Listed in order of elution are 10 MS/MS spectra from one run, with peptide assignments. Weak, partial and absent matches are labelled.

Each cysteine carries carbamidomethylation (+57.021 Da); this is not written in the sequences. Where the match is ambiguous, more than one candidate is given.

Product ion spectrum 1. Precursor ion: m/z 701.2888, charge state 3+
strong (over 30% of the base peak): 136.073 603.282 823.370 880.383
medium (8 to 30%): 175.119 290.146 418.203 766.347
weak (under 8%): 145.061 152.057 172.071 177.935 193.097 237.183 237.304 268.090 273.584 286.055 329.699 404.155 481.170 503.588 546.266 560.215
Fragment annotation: none
Best hit: not identified

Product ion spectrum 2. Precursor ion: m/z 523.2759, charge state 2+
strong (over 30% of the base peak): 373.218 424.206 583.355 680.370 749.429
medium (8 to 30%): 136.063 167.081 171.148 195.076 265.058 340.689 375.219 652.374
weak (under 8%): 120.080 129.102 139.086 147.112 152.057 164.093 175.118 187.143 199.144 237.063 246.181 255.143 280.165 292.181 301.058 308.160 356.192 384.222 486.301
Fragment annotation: none
Best hit: no reliable match

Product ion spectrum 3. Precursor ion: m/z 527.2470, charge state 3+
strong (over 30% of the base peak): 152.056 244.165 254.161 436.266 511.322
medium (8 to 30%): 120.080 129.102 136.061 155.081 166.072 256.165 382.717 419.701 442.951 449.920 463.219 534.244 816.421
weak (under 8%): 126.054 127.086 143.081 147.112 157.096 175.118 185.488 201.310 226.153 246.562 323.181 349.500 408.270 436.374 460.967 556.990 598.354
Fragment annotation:
mz,ion
147.112,y1 +K
244.165,y2 +P
511.322,y5 +PGL
256.165,y5^2
598.354,y6 +S
254.161,b2 +RP
534.244,b4 +S(ph)L
129.102,y1-H2O
226.153,y2-H2O
382.717,y8-H3PO4^2
323.181,b3-H3PO4
436.266,b4-H3PO4
127.086,internal PG-CO
155.081,internal PG
Best hit: RPS(ph)LPSS(ph)PSPGLPK (confidence 0.90) or RPS(ph)LPS(ph)SPSPGLPK (confidence 0.05)
The peaks do not settle the modification site.

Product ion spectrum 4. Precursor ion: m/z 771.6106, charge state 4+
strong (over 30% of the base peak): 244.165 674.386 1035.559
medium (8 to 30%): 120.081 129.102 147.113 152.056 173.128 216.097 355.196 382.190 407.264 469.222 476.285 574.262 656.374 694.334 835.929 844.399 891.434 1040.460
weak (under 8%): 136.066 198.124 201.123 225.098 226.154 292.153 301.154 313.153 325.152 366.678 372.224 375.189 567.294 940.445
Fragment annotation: none
Best hit: not identified

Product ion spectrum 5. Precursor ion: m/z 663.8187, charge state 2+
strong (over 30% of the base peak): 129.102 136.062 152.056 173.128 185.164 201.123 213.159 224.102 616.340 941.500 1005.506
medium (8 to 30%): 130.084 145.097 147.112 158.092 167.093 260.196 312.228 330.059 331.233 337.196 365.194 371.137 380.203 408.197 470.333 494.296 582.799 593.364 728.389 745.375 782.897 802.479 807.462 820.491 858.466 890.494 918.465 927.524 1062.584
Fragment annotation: none
Best hit: unidentified

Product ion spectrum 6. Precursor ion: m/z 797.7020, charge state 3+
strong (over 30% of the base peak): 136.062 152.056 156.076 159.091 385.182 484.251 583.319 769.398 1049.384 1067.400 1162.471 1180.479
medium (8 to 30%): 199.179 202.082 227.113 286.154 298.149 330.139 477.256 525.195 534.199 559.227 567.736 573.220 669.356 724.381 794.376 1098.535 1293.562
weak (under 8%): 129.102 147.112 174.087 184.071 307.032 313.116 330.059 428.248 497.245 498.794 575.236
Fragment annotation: none
Best hit: unassigned

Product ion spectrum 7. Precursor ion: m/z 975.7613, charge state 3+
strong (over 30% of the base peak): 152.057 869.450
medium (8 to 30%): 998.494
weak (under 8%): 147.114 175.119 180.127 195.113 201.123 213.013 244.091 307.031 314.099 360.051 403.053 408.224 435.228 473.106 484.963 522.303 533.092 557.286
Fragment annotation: none
Best hit: not identified

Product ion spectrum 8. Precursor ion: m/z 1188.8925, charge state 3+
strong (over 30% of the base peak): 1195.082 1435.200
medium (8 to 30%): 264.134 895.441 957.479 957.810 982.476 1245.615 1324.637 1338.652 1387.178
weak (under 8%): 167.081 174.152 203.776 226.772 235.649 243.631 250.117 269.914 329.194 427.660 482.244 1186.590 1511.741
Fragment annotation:
mz,ion
329.194,y3 +PGR
895.441,y8
982.476,y9 +S
1324.637,y12 +GWV
1195.082,y23^2
1245.615,y24^2 +T
1338.652,y25^2 +W
1387.178,y26^2 +P
482.244,internal PPWT
Best hit: ESLPTS(ph)PPWTPGASRPPSSLDGWVSPGPWEPGR (confidence 0.55) or ES(ph)LPTSPPWTPGASRPPSSLDGWVSPGPWEPGR (confidence 0.20) or ESLPT(ph)SPPWTPGASRPPSSLDGWVSPGPWEPGR (confidence 0.15)
The peaks do not settle the modification site.

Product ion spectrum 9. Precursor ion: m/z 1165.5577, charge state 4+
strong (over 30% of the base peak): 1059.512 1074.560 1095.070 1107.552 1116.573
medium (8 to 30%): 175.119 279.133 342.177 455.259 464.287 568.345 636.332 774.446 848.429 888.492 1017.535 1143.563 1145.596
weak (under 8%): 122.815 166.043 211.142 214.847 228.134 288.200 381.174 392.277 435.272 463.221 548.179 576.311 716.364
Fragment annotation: none
Best hit: no reliable match

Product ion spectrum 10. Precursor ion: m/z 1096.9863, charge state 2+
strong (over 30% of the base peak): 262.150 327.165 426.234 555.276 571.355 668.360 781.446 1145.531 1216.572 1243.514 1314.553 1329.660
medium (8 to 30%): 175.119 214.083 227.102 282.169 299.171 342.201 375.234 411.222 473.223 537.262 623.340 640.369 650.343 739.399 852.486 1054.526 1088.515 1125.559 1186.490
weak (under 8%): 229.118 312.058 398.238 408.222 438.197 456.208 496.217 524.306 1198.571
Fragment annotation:
mz,ion
175.119,y1 +R
262.150,y2 +S
375.234,y3 +L
571.355,y5 +PV
1186.490,y11
1243.514,y12 +G
1314.553,y13 +A
312.058,b3 +SGS(ph)
1088.515,y11-H3PO4
1145.531,y12-H3PO4
1216.572,y13-H3PO4
1329.660,y14-H3PO4
214.083,b3-H3PO4
327.165,b4-H3PO4
426.234,b5-H3PO4
555.276,b6-H3PO4
668.360,b7-H3PO4
781.446,b8-H3PO4
852.486,b9-H3PO4
229.118,internal VE
299.171,internal IAGG
342.201,internal IVE
Best hit: SGS(ph)IVELIAGGGSSCS(ph)PVLSR (confidence 0.50) or S(ph)GSIVELIAGGGSSCS(ph)PVLSR (confidence 0.40)
The peaks do not settle the modification site.

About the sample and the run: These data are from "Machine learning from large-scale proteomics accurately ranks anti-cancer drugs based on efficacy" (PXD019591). Organism of origin: Homo sapiens. Cleaved with trypsin. Acquired on Q Exactive Plus.